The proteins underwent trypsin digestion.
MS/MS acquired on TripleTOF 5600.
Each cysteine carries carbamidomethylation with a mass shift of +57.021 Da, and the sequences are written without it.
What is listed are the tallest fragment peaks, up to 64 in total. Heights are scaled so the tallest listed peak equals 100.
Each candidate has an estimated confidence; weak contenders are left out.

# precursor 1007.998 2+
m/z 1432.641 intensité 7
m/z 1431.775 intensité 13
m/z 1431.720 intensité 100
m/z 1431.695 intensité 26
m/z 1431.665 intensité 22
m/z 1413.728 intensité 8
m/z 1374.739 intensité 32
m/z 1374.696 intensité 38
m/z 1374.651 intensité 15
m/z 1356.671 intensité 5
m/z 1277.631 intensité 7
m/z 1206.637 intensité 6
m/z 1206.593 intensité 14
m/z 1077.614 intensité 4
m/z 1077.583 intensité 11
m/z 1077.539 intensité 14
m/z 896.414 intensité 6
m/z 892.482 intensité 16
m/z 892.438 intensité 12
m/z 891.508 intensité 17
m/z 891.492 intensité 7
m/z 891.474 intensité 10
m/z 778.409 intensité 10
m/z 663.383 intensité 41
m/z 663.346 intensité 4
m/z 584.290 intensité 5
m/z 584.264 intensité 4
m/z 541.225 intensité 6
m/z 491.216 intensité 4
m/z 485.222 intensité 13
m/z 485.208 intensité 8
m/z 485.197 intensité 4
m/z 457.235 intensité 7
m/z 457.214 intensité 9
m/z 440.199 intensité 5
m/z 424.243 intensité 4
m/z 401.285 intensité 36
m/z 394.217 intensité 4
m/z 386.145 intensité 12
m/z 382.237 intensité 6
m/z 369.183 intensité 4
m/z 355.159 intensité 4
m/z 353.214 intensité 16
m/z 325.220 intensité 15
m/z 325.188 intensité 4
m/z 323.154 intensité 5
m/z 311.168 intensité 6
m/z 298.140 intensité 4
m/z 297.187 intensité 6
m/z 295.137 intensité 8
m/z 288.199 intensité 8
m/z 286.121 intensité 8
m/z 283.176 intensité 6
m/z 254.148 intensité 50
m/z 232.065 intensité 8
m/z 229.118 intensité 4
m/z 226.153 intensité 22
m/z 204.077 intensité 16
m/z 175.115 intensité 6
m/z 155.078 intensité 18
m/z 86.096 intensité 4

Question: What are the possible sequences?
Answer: CAPGVVGPAEADIDFDIIR (prob. 99%)

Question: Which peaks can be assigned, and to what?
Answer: immonium L/I (86.096), a2 (204.077), DI internal (229.118), PGV internal (254.148), y2 (288.199), PAE internal (298.140), APGV internal (325.188), GPAE internal (355.159), b4 (386.145), y3 (401.285), b5 (485.222), DIDF internal (491.216), b6 (584.290), y5 (663.383), y6 (778.409), y7 (891.492), y17^2+ (892.482), y9 (1077.539), y10 (1206.593), y11 (1277.631), y12-H2O (1356.671), y12 (1374.696), y13-H2O (1413.728), y13 (1431.720)